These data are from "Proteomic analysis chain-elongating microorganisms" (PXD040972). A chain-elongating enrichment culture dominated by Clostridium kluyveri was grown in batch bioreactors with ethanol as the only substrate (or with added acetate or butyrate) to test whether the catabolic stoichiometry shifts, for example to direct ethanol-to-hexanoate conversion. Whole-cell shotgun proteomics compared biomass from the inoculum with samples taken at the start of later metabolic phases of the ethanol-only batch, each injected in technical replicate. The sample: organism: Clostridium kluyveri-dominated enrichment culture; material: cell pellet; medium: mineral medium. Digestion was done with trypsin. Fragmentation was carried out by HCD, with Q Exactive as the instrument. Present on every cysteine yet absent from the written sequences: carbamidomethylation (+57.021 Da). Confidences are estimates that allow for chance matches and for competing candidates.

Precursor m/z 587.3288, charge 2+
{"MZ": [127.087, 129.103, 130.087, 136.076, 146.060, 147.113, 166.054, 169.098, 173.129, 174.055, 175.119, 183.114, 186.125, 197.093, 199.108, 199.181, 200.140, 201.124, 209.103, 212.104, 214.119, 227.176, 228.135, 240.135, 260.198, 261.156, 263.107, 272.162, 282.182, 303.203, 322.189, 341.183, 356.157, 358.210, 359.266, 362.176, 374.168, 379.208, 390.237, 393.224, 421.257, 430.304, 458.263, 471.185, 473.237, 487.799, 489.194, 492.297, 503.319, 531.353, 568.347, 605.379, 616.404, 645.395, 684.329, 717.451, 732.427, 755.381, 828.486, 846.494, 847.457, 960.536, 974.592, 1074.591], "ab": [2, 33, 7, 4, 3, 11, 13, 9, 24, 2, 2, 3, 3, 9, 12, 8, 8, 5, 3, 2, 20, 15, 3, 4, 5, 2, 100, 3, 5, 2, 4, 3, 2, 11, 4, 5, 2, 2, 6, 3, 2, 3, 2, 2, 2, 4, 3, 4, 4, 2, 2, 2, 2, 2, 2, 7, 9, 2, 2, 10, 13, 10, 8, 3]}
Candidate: VNLDSNTAVIK
Match confidence: high, 99%
PTMs: none | Precursor mass error: +2.5 ppm | Residues the ladder does not order: none
Peaks accounted for:
ion	m/z
y(1)	147.113
y(2)	260.198
y(3)	359.266
y(4)	430.304
y(5)	531.353
y(6)	645.395
y(7)	732.427
y(8)	847.457
y(9)	960.536
y(10)	1074.591
b(2)	214.119
y(1)-18	129.103
y(1)-17	130.087
b(2)-17	197.093
a(2)	186.125
int. TAV	272.162
int. SNTA	374.168
Probably mixed in: SIKETIISGVK (2+), giving b(2) 201.124, y(3) 303.203, y(4) 390.237, b(4) 458.263, y(5) 503.319, y(6) 616.404, y(7) 717.451, y(8) 846.494, y(9) 974.592